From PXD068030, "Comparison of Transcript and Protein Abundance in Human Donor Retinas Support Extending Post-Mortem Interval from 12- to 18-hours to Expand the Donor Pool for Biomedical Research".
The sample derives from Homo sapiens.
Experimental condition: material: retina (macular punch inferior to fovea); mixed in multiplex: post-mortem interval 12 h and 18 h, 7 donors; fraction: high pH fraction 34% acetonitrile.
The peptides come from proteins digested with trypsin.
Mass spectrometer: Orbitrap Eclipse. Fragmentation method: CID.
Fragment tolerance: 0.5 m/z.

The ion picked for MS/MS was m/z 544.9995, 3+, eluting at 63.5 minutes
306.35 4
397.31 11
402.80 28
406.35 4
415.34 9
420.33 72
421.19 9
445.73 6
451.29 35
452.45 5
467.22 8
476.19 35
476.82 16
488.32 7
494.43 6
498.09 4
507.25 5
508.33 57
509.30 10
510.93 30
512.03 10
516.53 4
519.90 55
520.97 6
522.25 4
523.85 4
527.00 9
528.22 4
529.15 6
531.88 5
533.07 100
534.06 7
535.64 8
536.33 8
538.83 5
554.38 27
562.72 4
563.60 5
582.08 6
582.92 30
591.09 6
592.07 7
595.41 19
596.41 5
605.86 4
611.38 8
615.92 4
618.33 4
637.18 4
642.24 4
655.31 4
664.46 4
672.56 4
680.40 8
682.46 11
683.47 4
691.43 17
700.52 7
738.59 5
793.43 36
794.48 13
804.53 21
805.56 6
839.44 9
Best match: (+304.21)-TTALIFSSGK(+304.21)
Chance of being right: 99%
PTMs: a TMTpro tag on the N-terminus and a TMTpro tag on K10
Theoretical neutral mass: 1631.9744 Da
Explained intensity: 46%
Backbone bonds with an ion: 7 of 9
Order not fixed by the main ion series: T1-T2, A3-L4
Peak annotations: 451.29 y(1); 508.33 y(2); 595.41 y(3); 682.46 y(4); 415.34 y(5)^2+; 507.25 b(2); 691.43 b(4); 804.53 b(5); 402.80 b(5)^2+; 476.19 b(6)^2+; 519.90 b(7)^2+; 510.93 b(7)-H2O^2+; 554.38 b(8)-H2O^2+; 582.92 b(9)-H2O^2+; 452.45 y(1) M+1; 509.30 y(2) M+1; 596.41 y(3) M+1; 683.47 y(4) M+1; 805.56 b(5) M+1